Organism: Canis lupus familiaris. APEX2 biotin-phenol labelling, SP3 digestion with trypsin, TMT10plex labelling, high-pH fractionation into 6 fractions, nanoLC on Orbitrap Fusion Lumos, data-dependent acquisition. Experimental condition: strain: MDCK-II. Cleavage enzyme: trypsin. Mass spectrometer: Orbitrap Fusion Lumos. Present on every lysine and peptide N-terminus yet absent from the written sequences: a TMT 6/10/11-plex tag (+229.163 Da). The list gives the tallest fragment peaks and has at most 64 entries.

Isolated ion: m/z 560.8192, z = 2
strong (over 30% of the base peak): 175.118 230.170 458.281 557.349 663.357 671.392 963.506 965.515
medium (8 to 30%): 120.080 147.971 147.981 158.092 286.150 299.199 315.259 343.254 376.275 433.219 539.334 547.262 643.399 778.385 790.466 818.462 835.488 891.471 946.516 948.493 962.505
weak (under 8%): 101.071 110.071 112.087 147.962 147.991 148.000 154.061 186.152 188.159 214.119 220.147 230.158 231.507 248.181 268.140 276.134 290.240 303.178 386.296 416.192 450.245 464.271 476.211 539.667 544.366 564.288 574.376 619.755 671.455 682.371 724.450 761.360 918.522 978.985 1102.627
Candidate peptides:
#1 LDVNFQR, probability 99%
Modifications: only the fixed ones
Chemical formula: C47[13C]4H82N13[15N]O14
Mass error: -0.1 ppm
Matched intensity: 67%
Bonds covered: 6 of 6
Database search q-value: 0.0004
Measured neutral mass: 1119.624 Da
Order taken from the database: none
Explained peaks: Q immonium (101.071) | R-NH3 immonium (112.087) | F immonium (120.080) | y1-NH3 (158.092) | y1 (175.118) | internal VN (214.119) | intact tag (230.170) | internal FQ (276.134) | y2-NH3 (286.150) | y2 (303.178) | a1 (315.259) | b1 (343.254) | y3-NH3 (433.219) | y3 (450.245) | b2 (458.281) | internal DVNF (476.211) | b3-H2O (539.334) | y4-NH3 (547.262) | b3 (557.349) | y4 (564.288) | a4 (643.399) | y5 (663.357) | b4 (671.392) | y6-NH3 (761.360) | y6 (778.385) | a5 (790.466) | b5 (818.462) | a6 (918.522) | b6 (946.516)